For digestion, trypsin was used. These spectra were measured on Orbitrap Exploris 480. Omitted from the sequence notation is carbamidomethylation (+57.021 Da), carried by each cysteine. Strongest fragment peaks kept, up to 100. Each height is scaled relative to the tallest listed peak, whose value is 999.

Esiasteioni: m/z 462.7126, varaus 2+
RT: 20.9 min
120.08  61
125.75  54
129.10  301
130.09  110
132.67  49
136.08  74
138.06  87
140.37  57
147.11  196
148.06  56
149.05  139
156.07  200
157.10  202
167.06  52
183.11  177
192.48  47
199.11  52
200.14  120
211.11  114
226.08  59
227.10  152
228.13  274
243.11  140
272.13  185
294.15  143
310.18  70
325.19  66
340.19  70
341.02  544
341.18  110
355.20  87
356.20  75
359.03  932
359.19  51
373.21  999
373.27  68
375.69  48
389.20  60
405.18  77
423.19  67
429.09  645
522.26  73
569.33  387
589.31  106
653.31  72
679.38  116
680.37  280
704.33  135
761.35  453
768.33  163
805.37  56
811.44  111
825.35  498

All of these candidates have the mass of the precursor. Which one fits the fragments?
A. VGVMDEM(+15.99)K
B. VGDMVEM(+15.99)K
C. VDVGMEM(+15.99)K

Answer B: VGDMVEM(+15.99)K. Matched b and y fragment ions: 6 for A, 9 for B and 4 for C.

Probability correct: 99%
Ion assignments: 129.10 -> a2, 130.09 -> y1-NH3, 147.11 -> y1, 157.10 -> b2, 272.13 -> b3, 294.15 -> y2, 359.19 -> y3-CH4SO, 405.18 -> y3-H2O, 423.19 -> y3, 522.26 -> y4, 589.31 -> y5-CH4SO, 653.31 -> y5, 704.33 -> y6-CH4SO, 761.35 -> y7-CH4SO, 768.33 -> y6, 825.35 -> y7